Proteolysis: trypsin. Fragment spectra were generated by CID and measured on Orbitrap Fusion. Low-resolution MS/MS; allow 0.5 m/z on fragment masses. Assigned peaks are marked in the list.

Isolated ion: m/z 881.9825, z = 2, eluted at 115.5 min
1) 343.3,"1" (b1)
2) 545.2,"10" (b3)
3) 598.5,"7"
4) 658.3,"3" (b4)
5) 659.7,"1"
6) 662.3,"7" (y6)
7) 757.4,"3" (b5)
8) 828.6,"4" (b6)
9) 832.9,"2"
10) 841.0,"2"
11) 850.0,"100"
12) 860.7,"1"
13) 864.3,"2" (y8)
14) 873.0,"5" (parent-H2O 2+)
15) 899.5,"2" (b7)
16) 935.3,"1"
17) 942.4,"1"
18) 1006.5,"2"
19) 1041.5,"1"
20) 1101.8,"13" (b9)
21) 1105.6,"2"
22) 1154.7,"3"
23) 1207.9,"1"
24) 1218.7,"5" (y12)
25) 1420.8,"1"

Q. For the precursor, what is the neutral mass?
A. 1761.950 Da; that is (m/z − 1.00728) times 2.

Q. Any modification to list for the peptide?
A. Yes. What should be reported: a TMT 6/10/11-plex tag on the N-terminus and oxidation on M12.

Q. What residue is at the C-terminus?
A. Arginine (R).

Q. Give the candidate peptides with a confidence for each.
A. {"[TMT6plex]-LSDIVAASDGIM[Oxidation]VAR": "99%"}

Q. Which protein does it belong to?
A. Pyruvate kinase (PAPYR_3216, A0ABQ8UQ29), residues 236 to 250 (not unique: other genes encoding it, 1).

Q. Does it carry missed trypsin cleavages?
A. Missed sites: 0.